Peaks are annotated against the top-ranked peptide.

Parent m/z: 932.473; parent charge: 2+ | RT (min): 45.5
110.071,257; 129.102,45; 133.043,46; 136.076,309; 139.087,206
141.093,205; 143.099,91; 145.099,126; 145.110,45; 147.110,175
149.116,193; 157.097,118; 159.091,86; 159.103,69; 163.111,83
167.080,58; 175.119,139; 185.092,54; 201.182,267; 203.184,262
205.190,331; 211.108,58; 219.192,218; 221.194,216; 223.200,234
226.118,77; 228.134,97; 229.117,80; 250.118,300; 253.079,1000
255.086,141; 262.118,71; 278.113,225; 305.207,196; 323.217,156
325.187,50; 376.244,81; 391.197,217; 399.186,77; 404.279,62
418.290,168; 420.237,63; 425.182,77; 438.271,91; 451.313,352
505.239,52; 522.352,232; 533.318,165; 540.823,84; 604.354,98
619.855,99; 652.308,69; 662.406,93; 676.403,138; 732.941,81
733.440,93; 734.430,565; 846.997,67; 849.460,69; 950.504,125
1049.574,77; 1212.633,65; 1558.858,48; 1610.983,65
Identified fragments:
| m/z | ion |
|---|---|
| 451.31 | y1+ |
| 522.35 | y2+ |
| 734.43 | y4+ |
| 849.46 | y5+ |
| 950.50 | y6+ |
| 1049.57 | y7+ |
| 1212.63 | y8+ |
| 278.11 | b2+ |
| 391.20 | b3+ |
| 505.24 | b4+ |
| 652.31 | b5+ |
| 250.12 | a2+ |
| 425.18 | int. NFY |
| 136.08 | immonium Y |
Suggested sequence: NYLNFYVTDPDAK[iTRAQ8plex] (prob. 99%)
Modified residues: an iTRAQ 8-plex tag on K13; Elemental formula: C79[13C]7H126N19[15N]O26; Intensity explained: 28%; Backbone bonds with an ion: 10 of 12; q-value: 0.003; Protein match: lysozyme (C7M84_018412, A0A3R7Q3Q0)

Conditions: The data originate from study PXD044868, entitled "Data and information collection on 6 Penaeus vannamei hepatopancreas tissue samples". Species of origin: Penaeus vannamei. Shrimp (Penaeus vannamei) were injected with dsRNA against interferon regulatory factor (PvIRF) or control EGFP dsRNA, then infected with white spot syndrome virus 12 h later. Hepatopancreas was collected 12 h after infection, pooled into three subgroups per group, and profiled by iTRAQ quantitative proteomics. Sample details: material: hepatopancreas; treatment: white spot syndrome virus infection; time: 12 h post infection. Proteolytic enzyme: trypsin. Spectrometer: Q Exactive HF.